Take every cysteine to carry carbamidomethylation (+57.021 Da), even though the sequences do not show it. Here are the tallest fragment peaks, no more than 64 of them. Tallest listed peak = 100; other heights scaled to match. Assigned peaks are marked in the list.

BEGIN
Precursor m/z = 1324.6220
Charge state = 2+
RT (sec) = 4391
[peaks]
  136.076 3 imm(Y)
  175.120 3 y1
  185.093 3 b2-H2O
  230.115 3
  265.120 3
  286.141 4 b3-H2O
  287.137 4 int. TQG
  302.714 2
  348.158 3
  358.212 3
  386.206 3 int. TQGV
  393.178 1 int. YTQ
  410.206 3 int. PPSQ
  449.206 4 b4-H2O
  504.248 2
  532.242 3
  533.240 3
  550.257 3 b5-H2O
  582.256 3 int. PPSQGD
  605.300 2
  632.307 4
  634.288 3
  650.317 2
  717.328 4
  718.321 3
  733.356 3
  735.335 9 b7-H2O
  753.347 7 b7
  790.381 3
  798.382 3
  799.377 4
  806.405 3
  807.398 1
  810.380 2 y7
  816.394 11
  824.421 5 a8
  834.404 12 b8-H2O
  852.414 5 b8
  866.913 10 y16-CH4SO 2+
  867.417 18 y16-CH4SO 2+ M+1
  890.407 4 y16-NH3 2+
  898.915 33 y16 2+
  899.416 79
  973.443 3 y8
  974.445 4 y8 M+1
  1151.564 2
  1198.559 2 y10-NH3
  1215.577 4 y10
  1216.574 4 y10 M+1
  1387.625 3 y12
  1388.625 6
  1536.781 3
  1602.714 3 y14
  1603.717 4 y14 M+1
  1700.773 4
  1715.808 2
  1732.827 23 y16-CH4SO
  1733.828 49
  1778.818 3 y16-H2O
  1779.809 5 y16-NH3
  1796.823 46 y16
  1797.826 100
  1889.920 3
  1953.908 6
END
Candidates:
  TTTYTQGVPPSQGDLEYQM[Oxidation]STTAR [0.90]
Modified residues: oxidation on M19 | Chemical formula: C111H174N30O43S | Calculated mass: 2647.2072 Da | Intensity explained: 43% | Bonds covered: 8 of 23 | Taxon: Homo sapiens | Neutral mass: 2647.229 Da | Order not fixed by the main ion series: T1-G7, S11-Q12, G13-D14, L15-E16, Q18-A23

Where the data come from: Sample source (organism): Homo sapiens. Digest: trypsin. Fragment ions were generated by HCD.